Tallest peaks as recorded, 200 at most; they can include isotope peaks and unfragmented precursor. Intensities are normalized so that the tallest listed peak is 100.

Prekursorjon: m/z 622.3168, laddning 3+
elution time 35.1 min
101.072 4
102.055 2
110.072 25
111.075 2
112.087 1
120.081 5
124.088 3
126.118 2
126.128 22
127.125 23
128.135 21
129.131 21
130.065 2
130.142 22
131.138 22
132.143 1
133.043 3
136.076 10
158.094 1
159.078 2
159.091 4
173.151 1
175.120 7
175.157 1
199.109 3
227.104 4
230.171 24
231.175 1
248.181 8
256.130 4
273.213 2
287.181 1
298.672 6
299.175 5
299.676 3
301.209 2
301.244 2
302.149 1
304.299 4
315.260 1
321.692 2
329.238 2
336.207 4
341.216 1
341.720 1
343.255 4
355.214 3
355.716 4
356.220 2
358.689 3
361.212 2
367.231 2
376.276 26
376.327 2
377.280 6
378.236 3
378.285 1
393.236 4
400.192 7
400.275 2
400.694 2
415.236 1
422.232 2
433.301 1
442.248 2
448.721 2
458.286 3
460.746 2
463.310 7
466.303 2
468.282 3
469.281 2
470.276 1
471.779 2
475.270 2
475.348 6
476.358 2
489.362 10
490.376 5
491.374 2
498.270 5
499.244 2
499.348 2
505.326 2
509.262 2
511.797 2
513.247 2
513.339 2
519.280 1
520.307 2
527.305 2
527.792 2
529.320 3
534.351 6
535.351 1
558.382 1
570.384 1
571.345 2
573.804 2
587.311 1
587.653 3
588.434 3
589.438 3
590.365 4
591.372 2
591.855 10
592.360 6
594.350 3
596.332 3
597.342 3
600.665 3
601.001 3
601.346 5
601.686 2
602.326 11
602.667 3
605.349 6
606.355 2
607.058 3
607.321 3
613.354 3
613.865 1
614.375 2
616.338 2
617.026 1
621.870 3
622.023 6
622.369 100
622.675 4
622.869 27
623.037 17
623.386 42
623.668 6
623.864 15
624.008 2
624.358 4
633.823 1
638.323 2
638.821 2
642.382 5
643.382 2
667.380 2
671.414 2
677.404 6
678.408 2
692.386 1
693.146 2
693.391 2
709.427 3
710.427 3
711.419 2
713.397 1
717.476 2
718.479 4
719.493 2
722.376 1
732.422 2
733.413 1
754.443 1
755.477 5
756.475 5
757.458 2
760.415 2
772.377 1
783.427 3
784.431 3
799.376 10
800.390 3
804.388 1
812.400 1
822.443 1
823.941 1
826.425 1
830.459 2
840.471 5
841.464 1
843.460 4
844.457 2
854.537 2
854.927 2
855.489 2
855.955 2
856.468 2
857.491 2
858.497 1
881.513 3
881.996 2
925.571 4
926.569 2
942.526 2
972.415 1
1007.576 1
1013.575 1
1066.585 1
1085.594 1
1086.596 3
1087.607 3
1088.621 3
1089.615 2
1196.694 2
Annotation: immonium E 102.055; immonium H 110.072; immonium H M+1 111.075; reporter 126.118; reporter 126.128; reporter 127.125; reporter 128.135; reporter 129.131; reporter 130.142; reporter 131.138; reporter M+1 132.143; immonium Y 136.076; immonium W 159.091; cleaved tag 230.171; cleaved tag M+1 231.175; y3-NH3 2+ 287.181; b1 361.212; y1 376.276; y1 M+1 377.280; y1 M+2 378.285; b4 2+ 400.192; b4 2+ M+1 400.694; b5 2+ 448.721; a2 470.276; y2 475.348; b2 498.270; b6 2+ 513.247; y3 590.365; y3 M+1 591.372; y4 677.404; y4 M+1 678.408; b4 799.376; y5-H2O 822.443; y5 840.471
Assignment: (tmt)-MHWDPEYSDVK(tmt)
Assignment confidence: near certain, 98%
Not ruled out: -
Mods: a TMT 6/10/11-plex tag on the N-terminus and a TMT 6/10/11-plex tag on K11
Theoretical neutral mass: 1863.9231 Da
Neutral mass: 1863.929 Da
Cleavage: one end was not made by the enzyme
Order not shown by the fragments: W3-D4

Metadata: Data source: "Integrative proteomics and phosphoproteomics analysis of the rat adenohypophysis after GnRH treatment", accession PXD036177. Organism: Rattus norvegicus. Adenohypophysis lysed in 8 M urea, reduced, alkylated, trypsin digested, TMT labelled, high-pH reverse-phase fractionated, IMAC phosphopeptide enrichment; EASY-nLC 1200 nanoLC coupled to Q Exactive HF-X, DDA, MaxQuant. Conditions of this sample: material: adenohypophysis; multiplexed conditions: negative control and GnRH (gonadorelin) treated. enzyme=trypsin. Fragmentation = HCD.